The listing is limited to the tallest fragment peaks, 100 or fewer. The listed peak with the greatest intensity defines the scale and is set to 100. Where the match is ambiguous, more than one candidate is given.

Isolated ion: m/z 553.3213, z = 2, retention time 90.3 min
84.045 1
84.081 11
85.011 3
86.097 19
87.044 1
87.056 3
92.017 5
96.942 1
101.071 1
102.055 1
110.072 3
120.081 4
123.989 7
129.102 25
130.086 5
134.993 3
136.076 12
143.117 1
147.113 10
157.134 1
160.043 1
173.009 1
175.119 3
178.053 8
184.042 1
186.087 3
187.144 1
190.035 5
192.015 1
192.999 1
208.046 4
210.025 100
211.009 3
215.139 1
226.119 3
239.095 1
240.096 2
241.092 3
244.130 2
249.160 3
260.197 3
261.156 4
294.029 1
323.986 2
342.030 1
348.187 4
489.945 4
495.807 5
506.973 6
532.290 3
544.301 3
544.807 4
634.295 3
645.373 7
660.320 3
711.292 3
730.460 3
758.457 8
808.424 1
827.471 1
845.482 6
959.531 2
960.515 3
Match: DRFILLSNK
Assignment confidence: very strong
Modified residues: none; Mass error: -1.0 ppm; Order not shown by the fragments: R2-I4
Interpreted peaks:
* 84.081 = imm. K-NH3
* 86.097 = imm. L/I
* 87.056 = imm. N
* 120.081 = imm. F
* 129.102 = y1-H2O
* 130.086 = y1-NH3
* 147.113 = y1
* 244.130 = y2-NH3
* 261.156 = y2
* 348.187 = y3
* 495.807 = y8^2
* 532.290 = b4
* 544.807 = precursor-NH3^2
* 645.373 = b5
* 730.460 = a6
* 758.457 = b6
* 827.471 = b7-H2O
* 845.482 = b7
* 959.531 = b8

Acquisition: The sample is from Drosophila melanogaster. Anti-Myc µMACS immunoprecipitation from whole larval lysate, SDS elution, trypsin digestion, nanoLC-MS/MS on EASY-nLC 1000 with Q Exactive Plus; Mascot/Proline identification, spectral-count quantification with an edgeR negative-binomial test. The sample: material: whole larvae lysate; extract: anti-Myc immunoprecipitation. Protein digestion was performed with trypsin.